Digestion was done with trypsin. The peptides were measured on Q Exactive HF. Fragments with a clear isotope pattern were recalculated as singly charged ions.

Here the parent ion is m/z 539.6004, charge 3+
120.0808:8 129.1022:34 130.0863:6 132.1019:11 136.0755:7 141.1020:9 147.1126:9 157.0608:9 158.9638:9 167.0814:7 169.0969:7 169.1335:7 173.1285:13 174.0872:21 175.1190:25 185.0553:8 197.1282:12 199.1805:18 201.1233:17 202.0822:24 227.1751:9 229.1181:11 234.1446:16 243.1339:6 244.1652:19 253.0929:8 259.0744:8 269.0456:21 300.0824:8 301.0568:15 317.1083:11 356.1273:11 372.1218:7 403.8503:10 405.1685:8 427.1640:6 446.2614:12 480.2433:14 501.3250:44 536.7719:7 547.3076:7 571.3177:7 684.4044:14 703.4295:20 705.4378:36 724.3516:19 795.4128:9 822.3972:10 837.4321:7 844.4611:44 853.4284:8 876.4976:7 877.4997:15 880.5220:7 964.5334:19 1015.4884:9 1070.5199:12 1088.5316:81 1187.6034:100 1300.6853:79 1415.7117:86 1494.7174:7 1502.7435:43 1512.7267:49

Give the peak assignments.
175.12 y_1 +R; 501.33 y_4 +GIR; 844.46 y_7 +VED; 480.24 y_8 2+ +D; 1088.53 y_9 +E; 1187.60 y_10 +V; 1300.69 y_11 +L; 1415.71 y_12 +D; 1502.74 y_13 +S; 202.08 b_2 +NS; 317.11 b_3 +D; 1070.52 y_9-H2O; 185.06 b_2-NH3; 300.08 b_3-NH3; 174.09 a_2; 201.12 internal DL-CO; 229.12 internal DL

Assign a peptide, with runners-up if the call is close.
NSDLVEDVEDGIRR
Confidence: confident

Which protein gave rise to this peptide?
ABC efflux transporter, FtsX-domain permease protein (NCAV_1625, A0A2K5AT08), residues 240 to 253.

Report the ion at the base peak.
m/z 1187.6034 corresponds to y_10, i.e. the last 10 residues (VEDVEDGIRR), charge 1+.

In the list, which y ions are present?
y1, y4, y7, y8, y9, y10, y11, y12 and y13.